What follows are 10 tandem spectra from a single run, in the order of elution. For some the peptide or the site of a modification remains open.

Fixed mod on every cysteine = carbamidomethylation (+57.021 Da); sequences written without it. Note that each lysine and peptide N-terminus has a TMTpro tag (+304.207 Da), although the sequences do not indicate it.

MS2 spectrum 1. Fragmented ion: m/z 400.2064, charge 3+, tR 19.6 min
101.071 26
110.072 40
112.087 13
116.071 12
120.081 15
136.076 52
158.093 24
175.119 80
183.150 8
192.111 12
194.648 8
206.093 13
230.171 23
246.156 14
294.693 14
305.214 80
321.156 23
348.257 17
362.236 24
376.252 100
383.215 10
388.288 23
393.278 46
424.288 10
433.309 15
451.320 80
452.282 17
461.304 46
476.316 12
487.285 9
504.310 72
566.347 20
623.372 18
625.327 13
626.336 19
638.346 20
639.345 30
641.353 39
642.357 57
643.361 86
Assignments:
m/z 175.119: y1 +R
m/z 246.156: y2 +A
m/z 383.215: y3 +H
m/z 192.111: y3 2+
m/z 452.282: b1 +F
m/z 158.093: y1-NH3
m/z 424.288: a1
m/z 110.072: immonium H
m/z 112.087: immonium R-NH3
m/z 120.081: immonium F
m/z 305.214: intact tag
Proposed peptide: FM[Oxidation]DTHAR with an M+1 precursor
Probability correct: 95%
Monoisotopic mass: 1196.5933 Da
Precursor neutral mass: 1197.597 Da (M+1 peak)

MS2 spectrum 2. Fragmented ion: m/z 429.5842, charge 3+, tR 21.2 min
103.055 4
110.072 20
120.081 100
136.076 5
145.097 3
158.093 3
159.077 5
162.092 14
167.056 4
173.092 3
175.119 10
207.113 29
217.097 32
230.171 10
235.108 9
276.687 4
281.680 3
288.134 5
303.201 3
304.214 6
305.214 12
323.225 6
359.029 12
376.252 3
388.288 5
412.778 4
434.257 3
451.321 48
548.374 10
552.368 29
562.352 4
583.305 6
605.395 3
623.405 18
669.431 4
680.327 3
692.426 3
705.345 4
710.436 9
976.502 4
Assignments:
m/z 451.321: y1 +K
m/z 548.374: y2 +P
m/z 605.395: y3 +G
m/z 303.201: y3 2+
m/z 692.426: y4 +S
m/z 305.214: intact tag
Proposed peptide: M[Oxidation]AASGPK with an M+1 precursor
Probability correct: 50%
Precursor neutral mass: 1285.731 Da (M+1 peak)

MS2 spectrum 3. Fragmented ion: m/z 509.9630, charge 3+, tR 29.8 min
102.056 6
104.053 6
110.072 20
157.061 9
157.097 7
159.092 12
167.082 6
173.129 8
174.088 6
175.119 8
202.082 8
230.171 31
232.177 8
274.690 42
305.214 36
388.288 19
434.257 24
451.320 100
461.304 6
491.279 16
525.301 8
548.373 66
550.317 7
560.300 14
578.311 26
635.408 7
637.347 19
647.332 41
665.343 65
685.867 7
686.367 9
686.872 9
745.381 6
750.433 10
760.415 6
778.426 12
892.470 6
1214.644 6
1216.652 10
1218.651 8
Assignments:
m/z 451.320: y1 +K
m/z 548.373: y2 +P
m/z 274.690: y2 2+
m/z 635.408: y3 +S
m/z 434.257: b1 +E
m/z 491.279: b2 +G
m/z 578.311: b3 +S
m/z 665.343: b4 +S
m/z 778.426: b5 +L
m/z 892.470: b6 +N
m/z 560.300: b3-H2O
m/z 647.332: b4-H2O
m/z 760.415: b5-H2O
m/z 550.317: a3
m/z 637.347: a4
m/z 750.433: a5
m/z 174.088: int. NS-CO
m/z 202.082: int. NS
m/z 102.056: immonium E
m/z 305.214: intact tag
Proposed peptide: EGSSLNSPK with an M+1 precursor
Probability correct: 99%
Monoisotopic mass: 1525.8597 Da
Precursor neutral mass: 1526.867 Da (M+1 peak)

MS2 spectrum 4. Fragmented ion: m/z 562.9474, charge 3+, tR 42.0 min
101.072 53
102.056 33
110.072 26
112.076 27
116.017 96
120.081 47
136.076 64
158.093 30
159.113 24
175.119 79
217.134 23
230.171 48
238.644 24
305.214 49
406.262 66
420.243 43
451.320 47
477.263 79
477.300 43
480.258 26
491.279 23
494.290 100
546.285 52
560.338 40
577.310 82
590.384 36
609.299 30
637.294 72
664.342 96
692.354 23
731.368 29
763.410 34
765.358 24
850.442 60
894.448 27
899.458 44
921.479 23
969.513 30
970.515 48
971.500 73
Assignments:
m/z 175.119: y1 +R
m/z 480.258: y4 +FTG
m/z 577.310: y5 +P
m/z 664.342: y6 +S
m/z 763.410: y7 +V
m/z 850.442: y8 +S
m/z 921.479: y9 +A
m/z 420.243: b1 +D
m/z 477.263: b2 +G
m/z 637.294: b3 +C
m/z 765.358: b4 +Q
m/z 158.093: y1-NH3
m/z 609.299: a3
m/z 101.072: immonium Q
m/z 120.081: immonium F
m/z 305.214: intact tag
Proposed peptide: DGCQASVSPFTGR with an M+1 precursor
Probability correct: 99%
Monoisotopic mass: 1684.8164 Da
Precursor neutral mass: 1685.820 Da (M+1 peak)

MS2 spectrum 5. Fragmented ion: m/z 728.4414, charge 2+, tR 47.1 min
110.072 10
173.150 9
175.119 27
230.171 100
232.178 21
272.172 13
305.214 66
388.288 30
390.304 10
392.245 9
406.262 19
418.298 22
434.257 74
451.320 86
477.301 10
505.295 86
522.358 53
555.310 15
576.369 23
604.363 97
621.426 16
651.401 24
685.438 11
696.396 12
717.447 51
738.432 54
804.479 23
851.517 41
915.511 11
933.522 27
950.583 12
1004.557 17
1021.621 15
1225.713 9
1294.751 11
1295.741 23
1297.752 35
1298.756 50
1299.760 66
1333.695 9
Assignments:
m/z 451.320: y1 +K
m/z 522.358: y2 +A
m/z 651.401: y3 +E
m/z 738.432: y4 +S
m/z 851.517: y5 +L
m/z 950.583: y6 +V
m/z 1021.621: y7 +A
m/z 434.257: b1 +E
m/z 505.295: b2 +A
m/z 604.363: b3 +V
m/z 717.447: b4 +L
m/z 804.479: b5 +S
m/z 933.522: b6 +E
m/z 1004.557: b7 +A
m/z 915.511: b6-H2O
m/z 406.262: a1
m/z 477.301: a2
m/z 576.369: a3
m/z 305.214: intact tag
Proposed peptide: EAVLSEAK with an M+1 precursor
Probability correct: 99%
Monoisotopic mass: 1453.8637 Da
Precursor neutral mass: 1454.868 Da (M+1 peak)

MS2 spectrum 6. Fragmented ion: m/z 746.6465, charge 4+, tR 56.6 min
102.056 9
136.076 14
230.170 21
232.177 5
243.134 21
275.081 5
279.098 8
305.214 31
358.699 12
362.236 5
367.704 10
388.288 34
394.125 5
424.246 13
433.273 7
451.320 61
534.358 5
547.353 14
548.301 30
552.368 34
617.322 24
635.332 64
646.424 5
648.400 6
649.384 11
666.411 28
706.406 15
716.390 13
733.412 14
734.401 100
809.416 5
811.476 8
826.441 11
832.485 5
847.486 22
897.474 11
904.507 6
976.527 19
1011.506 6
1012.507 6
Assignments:
m/z 451.320: y1 +K
m/z 552.368: y2 +T
m/z 666.411: y3 +N
m/z 826.441: y4 +C
m/z 897.474: y5 +A
m/z 1012.507: y6 +D
m/z 362.236: b1 +G
m/z 433.273: b2 +A
m/z 548.301: b3 +D
m/z 635.332: b4 +S
m/z 734.401: b5 +V
m/z 847.486: b6 +L
m/z 976.527: b7 +E
m/z 811.476: b10 2+ +VNK
m/z 904.507: b12 2+ +AD
m/z 534.358: y2-H2O
m/z 648.400: y3-H2O
m/z 649.384: y3-NH3
m/z 809.416: y4-NH3
m/z 617.322: b4-H2O
m/z 716.390: b5-H2O
m/z 706.406: a5
m/z 243.134: int. LE
m/z 275.081: int. CN
m/z 279.098: int. DY
m/z 394.125: int. DYD
m/z 547.353: int. NK
m/z 646.424: int. VNK
m/z 733.412: int. NKAD
m/z 102.056: immonium E
m/z 136.076: immonium Y
m/z 305.214: intact tag
Proposed peptide: GADSVLEVNKADYDACNTK with an M+1 precursor
Probability correct: 99%
Monoisotopic mass: 2981.5586 Da
Precursor neutral mass: 2982.557 Da (M+1 peak)

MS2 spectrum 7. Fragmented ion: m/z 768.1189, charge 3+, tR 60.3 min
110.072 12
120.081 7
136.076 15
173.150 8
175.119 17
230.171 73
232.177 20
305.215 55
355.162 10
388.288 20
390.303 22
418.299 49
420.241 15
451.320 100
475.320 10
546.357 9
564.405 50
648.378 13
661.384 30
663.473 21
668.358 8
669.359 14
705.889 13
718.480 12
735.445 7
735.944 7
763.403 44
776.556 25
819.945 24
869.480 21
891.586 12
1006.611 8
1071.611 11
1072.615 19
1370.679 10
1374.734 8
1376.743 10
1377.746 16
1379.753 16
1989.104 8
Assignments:
m/z 451.320: y1 +K
m/z 564.405: y2 +I
m/z 663.473: y3 +V
m/z 776.556: y4 +L
m/z 891.586: y5 +D
m/z 1006.611: y6 +D
m/z 418.299: b1 +I
m/z 475.320: b2 +G
m/z 546.357: b3 +A
m/z 661.384: b4 +D
m/z 648.378: b7 2+ +KSD
m/z 705.889: b8 2+ +D
m/z 763.403: b9 2+ +D
m/z 819.945: b10 2+ +L
m/z 869.480: b11 2+ +V
m/z 390.303: a1
m/z 305.215: intact tag
Proposed peptide: IGADKSDDDLVIK with an M+1 precursor
Probability correct: 99%
Monoisotopic mass: 2300.3409 Da
Precursor neutral mass: 2301.335 Da (M+1 peak)

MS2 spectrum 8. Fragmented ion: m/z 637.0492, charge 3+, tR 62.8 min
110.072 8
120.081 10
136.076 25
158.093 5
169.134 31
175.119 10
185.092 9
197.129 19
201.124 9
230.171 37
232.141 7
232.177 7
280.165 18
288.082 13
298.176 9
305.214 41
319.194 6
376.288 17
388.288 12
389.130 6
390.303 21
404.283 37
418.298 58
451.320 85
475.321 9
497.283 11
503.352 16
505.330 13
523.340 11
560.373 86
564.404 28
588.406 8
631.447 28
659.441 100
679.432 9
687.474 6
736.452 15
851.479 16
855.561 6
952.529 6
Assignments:
m/z 451.320: y1 +K
m/z 564.404: y2 +L
m/z 679.432: y3 +D
m/z 736.452: y4 +G
m/z 851.479: y5 +N[Deamidated]
m/z 952.529: y6 +T
m/z 404.283: b1 +V
m/z 503.352: b2 +V
m/z 560.373: b3 +G
m/z 659.441: b4 +V
m/z 855.561: b6 +PV
m/z 376.288: a1
m/z 631.447: a4
m/z 169.134: int. VP-CO
m/z 197.129: int. VP
m/z 201.124: int. VT
m/z 280.165: int. PVT-H2O
m/z 288.082: int. N[Deamidated]GD
m/z 298.176: int. PVT
m/z 389.130: int. TN[Deamidated]GD
m/z 305.214: intact tag
Proposed peptide: VVGVPVTTN[Deamidated]GDLK with an M+1 precursor
Probability correct: 90%
Monoisotopic mass: 1907.1225 Da
Precursor neutral mass: 1908.126 Da (M+1 peak)

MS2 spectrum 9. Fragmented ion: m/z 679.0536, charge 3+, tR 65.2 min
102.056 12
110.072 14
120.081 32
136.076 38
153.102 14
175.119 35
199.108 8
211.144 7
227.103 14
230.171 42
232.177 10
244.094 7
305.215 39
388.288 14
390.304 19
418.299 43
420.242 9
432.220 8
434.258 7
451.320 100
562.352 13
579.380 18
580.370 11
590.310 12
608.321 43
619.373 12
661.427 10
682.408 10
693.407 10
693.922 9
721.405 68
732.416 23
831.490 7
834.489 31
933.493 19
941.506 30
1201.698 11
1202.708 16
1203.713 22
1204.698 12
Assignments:
m/z 451.320: y1 +K
m/z 579.380: y2 +Q
m/z 420.242: b1 +D
m/z 608.321: b3 +ST
m/z 721.405: b4 +L
m/z 834.489: b5 +I
m/z 562.352: y2-NH3
m/z 590.310: b3-H2O
m/z 693.407: a4
m/z 120.081: immonium F
m/z 305.215: intact tag
Proposed peptide: DSTLIVTN[Deamidated]GFTQK with an M+2 precursor
Probability correct: 90%
Monoisotopic mass: 2032.1338 Da
Precursor neutral mass: 2034.139 Da (M+2 peak)

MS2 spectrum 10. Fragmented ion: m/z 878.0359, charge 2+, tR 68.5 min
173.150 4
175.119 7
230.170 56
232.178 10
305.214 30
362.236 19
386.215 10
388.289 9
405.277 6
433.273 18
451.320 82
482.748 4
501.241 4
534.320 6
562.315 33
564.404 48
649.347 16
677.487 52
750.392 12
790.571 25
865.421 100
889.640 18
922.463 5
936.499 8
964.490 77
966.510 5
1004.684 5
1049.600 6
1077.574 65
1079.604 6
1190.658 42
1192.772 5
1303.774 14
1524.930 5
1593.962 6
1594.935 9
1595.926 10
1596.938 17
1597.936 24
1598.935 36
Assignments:
m/z 451.320: y1 +K
m/z 564.404: y2 +L
m/z 677.487: y3 +L
m/z 790.571: y4 +I
m/z 889.640: y5 +V
m/z 362.236: b1 +G
m/z 433.273: b2 +A
m/z 562.315: b3 +E
m/z 649.347: b4 +S
m/z 750.392: b5 +T
m/z 865.421: b6 +D
m/z 964.490: b7 +V
m/z 1077.574: b8 +I
m/z 1190.658: b9 +L
m/z 1303.774: y9-H2O
m/z 405.277: a2
m/z 534.320: a3
m/z 936.499: a7
m/z 305.214: intact tag
Proposed peptide: GAESTDVILLK with an M+1 precursor
Probability correct: 99%
Monoisotopic mass: 1753.0482 Da
Precursor neutral mass: 1754.057 Da (M+1 peak)

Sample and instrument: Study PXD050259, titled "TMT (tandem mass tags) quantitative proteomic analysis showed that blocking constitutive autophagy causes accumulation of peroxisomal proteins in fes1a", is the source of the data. Source species: Arabidopsis thaliana. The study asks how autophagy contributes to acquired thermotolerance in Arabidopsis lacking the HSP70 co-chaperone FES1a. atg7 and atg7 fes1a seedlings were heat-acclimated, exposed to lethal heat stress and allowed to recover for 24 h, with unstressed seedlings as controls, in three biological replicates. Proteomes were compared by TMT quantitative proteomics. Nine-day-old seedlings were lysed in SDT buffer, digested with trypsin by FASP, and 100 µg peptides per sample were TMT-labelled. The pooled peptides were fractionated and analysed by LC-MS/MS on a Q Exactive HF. Experimental condition: material: seedlings; medium: MS solid medium. Proteins were cut into peptides with trypsin. Fragmentation by HCD; spectra measured on Q Exactive HF.